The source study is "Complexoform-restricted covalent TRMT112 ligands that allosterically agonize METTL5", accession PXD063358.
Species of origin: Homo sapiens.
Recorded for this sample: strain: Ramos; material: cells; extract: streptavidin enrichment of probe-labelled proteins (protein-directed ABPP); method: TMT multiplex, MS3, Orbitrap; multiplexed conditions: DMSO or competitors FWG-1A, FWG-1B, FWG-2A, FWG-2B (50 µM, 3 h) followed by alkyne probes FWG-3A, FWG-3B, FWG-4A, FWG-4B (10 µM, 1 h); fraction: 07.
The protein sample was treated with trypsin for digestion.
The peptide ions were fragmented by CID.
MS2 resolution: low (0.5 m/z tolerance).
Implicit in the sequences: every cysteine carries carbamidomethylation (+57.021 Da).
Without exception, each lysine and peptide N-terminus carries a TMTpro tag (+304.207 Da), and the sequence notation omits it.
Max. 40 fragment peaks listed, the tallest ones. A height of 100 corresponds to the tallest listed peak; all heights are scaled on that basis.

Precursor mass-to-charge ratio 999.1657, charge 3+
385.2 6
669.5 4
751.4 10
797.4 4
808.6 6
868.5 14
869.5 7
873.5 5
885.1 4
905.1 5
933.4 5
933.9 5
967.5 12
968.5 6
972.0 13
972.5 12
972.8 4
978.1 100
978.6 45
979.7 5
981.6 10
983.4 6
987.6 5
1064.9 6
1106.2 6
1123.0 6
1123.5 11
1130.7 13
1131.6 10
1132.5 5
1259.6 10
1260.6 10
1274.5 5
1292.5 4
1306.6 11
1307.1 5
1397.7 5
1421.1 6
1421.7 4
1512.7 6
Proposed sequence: AM[+15.9949]IDSGASGNFIDHEYVAQNGIPLR (confidence 90%)
Formula: C124[13C]7H204N34[15N]2O42S
Monoisotopic mass: 2994.4830 Da
Mass error: -2.6 ppm
Share of listed intensity explained: 33%
Cleavages seen: 9 of 24
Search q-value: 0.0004
Taxon: Homo sapiens
Observed mass: 2994.475 Da
Peaks accounted for: 385.2 = y3, 669.5 = y6, 751.4 = b4, 797.4 = y7, 868.5 = y8, 869.5 = y8 M+1, 933.4 = b15++, 967.5 = y9, 968.5 = y9 M+1, 972.0 = y17++, 1123.5 = y21++, 1130.7 = y10, 1131.6 = y10 M+1, 1259.6 = y11, 1306.6 = b22++